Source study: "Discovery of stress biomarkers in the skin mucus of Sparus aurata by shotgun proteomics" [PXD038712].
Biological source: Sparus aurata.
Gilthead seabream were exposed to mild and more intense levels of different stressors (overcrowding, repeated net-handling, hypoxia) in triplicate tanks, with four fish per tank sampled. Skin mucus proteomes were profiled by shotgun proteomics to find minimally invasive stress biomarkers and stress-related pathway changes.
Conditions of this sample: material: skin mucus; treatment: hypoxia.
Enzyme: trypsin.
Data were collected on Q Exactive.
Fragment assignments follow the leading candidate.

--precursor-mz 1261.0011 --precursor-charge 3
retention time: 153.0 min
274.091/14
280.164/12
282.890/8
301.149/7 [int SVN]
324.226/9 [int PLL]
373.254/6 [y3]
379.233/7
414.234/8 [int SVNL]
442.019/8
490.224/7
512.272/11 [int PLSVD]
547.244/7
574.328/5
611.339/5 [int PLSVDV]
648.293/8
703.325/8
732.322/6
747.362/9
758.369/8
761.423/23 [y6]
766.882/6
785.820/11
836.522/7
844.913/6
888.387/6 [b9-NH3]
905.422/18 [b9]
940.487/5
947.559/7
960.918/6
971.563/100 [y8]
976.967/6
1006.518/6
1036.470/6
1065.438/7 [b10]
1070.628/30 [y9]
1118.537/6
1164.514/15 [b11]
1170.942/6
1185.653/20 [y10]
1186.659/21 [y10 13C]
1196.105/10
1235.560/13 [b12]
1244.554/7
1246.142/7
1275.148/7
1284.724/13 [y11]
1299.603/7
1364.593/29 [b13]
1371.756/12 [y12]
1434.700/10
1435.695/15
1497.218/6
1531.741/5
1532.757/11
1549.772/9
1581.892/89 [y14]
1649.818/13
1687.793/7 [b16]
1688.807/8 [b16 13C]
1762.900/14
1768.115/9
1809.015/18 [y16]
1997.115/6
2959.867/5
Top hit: AVGMFNDGIC(cam)VAEPLLVSVNLPLSVDVPLPYQVVR
Estimated confidence: high, 90%
Modifications: carbamidomethylation on C10; Intensity explained: 59%; Bond coverage: 15 of 34; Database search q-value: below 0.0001; Protein's organism: Sparus aurata; Measured neutral mass: 3779.981 Da; Residues the ladder does not order: A1-I9, P14-L16, V17-V19, N20-L21, P22-L23, P28-L29, P30-Q32, V33-R35